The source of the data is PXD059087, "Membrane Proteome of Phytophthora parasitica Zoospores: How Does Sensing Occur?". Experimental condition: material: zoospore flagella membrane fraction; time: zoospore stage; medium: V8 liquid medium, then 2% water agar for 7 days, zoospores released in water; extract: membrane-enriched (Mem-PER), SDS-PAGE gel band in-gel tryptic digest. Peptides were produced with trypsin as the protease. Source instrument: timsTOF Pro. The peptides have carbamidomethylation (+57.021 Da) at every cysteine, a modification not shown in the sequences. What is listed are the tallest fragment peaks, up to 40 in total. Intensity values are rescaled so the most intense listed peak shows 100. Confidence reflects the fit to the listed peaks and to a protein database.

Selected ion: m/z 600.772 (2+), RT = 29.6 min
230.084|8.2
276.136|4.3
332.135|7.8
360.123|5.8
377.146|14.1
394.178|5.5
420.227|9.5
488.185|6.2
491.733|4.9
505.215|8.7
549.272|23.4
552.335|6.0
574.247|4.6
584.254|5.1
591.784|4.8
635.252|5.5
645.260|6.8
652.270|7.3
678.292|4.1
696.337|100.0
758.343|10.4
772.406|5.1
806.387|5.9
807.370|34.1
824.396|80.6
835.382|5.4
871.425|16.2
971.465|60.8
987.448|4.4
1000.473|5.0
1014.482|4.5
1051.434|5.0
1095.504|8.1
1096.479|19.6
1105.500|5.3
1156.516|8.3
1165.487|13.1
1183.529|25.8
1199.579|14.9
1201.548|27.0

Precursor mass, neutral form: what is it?
M = (m/z − 1.00728) × 2 = 1199.529 Da.

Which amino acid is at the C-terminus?
It is lysine (K).

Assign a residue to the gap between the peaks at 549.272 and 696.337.
The interval measures 147.065 and matches phenylalanine (F), residue mass 147.068.

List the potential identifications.
* DNFQFEWSK (confidence 99%)

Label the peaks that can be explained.
420.227 → y3
549.272 → y4
696.337 → y5
824.396 → y6
971.465 → y7
377.146 → b3
652.270 → b5
806.387 → y6-H2O
807.370 → y6-NH3
360.123 → b3-NH3
488.185 → b4-NH3
635.252 → b5-NH3
276.136 → internal FQ

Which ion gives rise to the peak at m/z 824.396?
The peak at m/z 824.396 is assigned to y6, which represents the last 6 residues (QFEWSK), charge 1+.

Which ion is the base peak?
The signal at m/z 696.337 is annotated y5: the last 5 residues (FEWSK), charge 1+.

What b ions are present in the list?
b3 and b5.